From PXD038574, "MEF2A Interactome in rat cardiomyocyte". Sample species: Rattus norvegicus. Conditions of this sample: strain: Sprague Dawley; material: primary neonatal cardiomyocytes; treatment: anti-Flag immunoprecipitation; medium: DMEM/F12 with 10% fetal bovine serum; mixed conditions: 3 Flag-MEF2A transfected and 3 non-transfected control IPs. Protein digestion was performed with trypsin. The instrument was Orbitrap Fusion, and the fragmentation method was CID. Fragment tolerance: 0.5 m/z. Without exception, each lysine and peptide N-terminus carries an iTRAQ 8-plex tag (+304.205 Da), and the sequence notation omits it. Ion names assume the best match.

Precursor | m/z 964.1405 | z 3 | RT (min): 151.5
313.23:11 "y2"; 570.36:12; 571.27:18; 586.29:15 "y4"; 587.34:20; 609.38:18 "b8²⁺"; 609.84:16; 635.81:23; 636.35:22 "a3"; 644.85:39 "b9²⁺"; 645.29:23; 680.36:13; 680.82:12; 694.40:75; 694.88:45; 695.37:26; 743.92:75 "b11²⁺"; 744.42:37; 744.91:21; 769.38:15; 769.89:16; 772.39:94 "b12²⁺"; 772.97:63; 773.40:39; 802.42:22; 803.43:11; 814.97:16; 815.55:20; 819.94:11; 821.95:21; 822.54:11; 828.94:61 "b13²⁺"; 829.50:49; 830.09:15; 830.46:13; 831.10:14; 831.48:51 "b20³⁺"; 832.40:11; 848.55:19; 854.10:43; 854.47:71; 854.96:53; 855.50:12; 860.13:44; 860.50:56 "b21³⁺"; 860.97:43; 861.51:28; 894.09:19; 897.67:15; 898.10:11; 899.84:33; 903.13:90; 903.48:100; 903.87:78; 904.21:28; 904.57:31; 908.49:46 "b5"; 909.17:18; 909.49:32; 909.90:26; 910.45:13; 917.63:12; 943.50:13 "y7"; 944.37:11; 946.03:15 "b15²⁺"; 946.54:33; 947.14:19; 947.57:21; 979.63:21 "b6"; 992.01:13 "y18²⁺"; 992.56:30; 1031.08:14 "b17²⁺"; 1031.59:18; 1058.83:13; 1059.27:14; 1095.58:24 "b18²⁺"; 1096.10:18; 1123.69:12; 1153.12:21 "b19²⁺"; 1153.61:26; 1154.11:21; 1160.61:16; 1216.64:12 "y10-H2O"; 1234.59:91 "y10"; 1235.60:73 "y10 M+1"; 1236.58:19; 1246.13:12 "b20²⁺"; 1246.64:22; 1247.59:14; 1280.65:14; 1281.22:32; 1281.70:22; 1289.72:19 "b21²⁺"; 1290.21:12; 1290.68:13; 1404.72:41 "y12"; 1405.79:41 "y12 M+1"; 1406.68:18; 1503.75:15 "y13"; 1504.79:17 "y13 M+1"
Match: VEMEDAHTAVVGIPHGLEDWSFF
Probability: 99%
Molecular formula: C125[13C]7H192N31[15N]O39S
Monoisotopic mass: 2889.3950 Da
Backbone bonds with an ion: 15 of 22
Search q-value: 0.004
Termini: one end was not made by the enzyme
Order taken from the database: V1-D5, H7-T8, P14-H15